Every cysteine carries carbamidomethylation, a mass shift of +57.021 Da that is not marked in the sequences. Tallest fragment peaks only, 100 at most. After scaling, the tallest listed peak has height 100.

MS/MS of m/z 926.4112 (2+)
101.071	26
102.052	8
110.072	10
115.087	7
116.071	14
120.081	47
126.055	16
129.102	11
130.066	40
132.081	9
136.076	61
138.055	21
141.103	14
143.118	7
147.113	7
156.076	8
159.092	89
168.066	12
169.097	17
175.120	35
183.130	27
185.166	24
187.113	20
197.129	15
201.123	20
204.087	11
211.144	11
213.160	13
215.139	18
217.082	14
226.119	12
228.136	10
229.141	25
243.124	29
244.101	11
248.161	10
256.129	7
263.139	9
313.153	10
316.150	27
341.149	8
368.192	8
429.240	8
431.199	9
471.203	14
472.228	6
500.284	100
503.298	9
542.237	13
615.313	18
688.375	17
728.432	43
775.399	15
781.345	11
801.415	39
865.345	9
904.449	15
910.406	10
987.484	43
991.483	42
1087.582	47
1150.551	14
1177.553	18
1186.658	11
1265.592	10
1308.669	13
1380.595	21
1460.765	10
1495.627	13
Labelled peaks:
136.076 → imm. Y
143.118 → a2
159.092 → imm. W
175.120 → y1
472.228 → b4
500.284 → y4
615.313 → y5
801.415 → y7
865.345 → b7
987.484 → y8
1150.551 → y9
1265.592 → y10
1380.595 → y11
1495.627 → y12
Hits:
  LGWDDDYWSVDPLDR (high)
Modifications: none
Monoisotopic mass: 1850.8111 Da
Error: -1.8 ppm
Intensity explained: 34%
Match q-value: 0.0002
Organism: Homo sapiens
Neutral mass: 1850.808 Da
Peptide ends: one end was not made by the enzyme
Order taken from the database: L1-W3, S9-V10, P12-D14

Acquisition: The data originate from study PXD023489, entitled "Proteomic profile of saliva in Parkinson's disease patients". Organism of origin: Homo sapiens. Conditions of this sample: material: saliva. The proteins had been digested by trypsin. The data come from Q Exactive.